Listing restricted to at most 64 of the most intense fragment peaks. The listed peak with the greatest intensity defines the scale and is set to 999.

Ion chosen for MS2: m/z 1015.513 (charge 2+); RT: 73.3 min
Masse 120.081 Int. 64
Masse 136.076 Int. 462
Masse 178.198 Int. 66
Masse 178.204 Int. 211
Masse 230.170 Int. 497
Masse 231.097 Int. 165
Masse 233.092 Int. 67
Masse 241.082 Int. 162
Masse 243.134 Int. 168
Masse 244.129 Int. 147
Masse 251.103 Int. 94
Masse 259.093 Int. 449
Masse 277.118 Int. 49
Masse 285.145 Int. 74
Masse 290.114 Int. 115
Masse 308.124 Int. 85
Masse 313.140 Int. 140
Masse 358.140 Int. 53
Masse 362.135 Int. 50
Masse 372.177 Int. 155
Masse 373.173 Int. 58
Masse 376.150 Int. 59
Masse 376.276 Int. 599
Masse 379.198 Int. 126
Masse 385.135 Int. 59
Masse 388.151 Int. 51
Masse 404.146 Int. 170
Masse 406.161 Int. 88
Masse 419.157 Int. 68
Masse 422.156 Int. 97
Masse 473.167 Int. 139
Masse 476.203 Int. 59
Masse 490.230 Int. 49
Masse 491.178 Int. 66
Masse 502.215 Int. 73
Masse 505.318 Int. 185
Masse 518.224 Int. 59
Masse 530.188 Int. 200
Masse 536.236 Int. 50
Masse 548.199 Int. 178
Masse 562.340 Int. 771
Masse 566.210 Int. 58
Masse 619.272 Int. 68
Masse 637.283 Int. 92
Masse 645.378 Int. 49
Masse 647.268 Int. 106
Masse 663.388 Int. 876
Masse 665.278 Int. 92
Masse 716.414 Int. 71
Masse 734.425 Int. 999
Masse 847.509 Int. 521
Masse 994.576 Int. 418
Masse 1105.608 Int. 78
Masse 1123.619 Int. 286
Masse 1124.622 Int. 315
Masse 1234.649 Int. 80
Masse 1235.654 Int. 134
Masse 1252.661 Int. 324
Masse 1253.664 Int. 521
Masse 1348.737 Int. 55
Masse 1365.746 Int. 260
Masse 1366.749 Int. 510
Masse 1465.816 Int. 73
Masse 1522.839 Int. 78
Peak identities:
376.28 y1
505.32 y2
562.34 y3
663.39 y4
734.43 y5
847.51 y6
994.58 y7
1123.62 y8
1252.66 y9
1365.75 y10
259.09 b2
422.16 b3
566.21 b5
665.28 b6
645.38 y4-18
716.41 y5-18
1105.61 y8-18
1234.65 y9-18
241.08 b2-18
404.15 b3-18
491.18 b4-18
548.20 b5-18
647.27 b6-18
231.10 a2
637.28 a6
233.09 YS-18 internal
243.13 IE internal
244.13 SGV internal
251.10 YS internal
277.12 EF internal
290.11 YSG-18 internal
308.12 YSG internal
372.18 IEE internal
388.15 EEF-18 internal
406.16 EEF internal
120.08 imm F
136.08 imm Y
230.17 intact tag
1124.62 y8 iso1
Candidate: EEYSGVIEEFLATGEK[TMT6plex]
Confidence in the match: high
Modified residues: a TMT 6/10/11-plex tag on K16; Calculated mass: 2029.0095 Da; Intensity explained: 76%; Bonds covered: 13 of 15; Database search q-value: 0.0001; Precursor neutral mass: 2029.011 Da

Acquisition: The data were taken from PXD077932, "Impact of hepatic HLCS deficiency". Species sampled: Mus musculus. The sample: run type: fraction series; material: liver; genotype: Hlcs floxed; time: 24 h fasted; tmt mix: eGFP-injected control and iCre-injected Hlcs liver knockout; fraction: 18. The digesting enzyme was trypsin. Run on Orbitrap Fusion Lumos, fragmented with HCD.